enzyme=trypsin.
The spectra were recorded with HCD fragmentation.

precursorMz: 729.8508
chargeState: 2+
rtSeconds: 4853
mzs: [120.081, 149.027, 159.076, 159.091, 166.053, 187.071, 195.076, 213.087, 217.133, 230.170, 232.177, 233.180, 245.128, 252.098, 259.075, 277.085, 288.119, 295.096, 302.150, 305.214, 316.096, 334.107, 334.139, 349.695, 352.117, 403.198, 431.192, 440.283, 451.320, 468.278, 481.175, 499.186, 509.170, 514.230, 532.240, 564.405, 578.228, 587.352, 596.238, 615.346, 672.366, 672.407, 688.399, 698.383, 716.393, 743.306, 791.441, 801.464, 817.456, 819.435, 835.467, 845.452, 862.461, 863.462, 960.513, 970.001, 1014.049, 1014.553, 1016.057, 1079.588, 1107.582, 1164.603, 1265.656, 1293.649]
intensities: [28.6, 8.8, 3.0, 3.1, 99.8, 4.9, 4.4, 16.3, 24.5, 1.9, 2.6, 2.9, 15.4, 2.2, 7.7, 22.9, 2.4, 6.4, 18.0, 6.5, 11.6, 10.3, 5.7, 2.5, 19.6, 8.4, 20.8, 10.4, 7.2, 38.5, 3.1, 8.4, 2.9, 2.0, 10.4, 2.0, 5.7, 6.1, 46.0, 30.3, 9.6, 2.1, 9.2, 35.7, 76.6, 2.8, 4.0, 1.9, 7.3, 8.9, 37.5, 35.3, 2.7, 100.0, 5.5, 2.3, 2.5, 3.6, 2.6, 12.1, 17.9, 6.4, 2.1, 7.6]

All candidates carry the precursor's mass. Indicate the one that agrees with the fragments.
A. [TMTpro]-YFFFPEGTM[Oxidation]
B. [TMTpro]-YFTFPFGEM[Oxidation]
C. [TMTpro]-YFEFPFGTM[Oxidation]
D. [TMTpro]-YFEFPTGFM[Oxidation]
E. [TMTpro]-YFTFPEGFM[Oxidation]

Answer: B ([TMTpro]-YFTFPFGEM[Oxidation]). Counting the matched b and y ions gives 4 for A, 14 for B, 4 for C, 4 for D and 10 for E.

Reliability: very high, 99%
Assigned peaks:
120.081,imm(F)
159.076,internal GE-28
166.053,y1
187.071,internal GE
217.133,internal FP-28
245.128,internal FP
277.085,y2-18
288.119,y3-64
295.096,y2
302.150,internal PFG
305.214,tag ion
334.107,y3-18
334.139,internal FGE
352.117,y3
431.192,internal PFGE
440.283,a1
468.278,b1
481.175,y4-18
499.186,y4
532.240,y5-64
578.228,y5-18
587.352,a2
596.238,y5
615.346,b2
688.399,a3
698.383,b3-18
716.393,b3
743.306,y6
835.467,a4
845.452,b4-18
863.462,b4
960.513,b5
1079.588,a6
1107.582,b6
1164.603,b7
1265.656,a8
1293.649,b8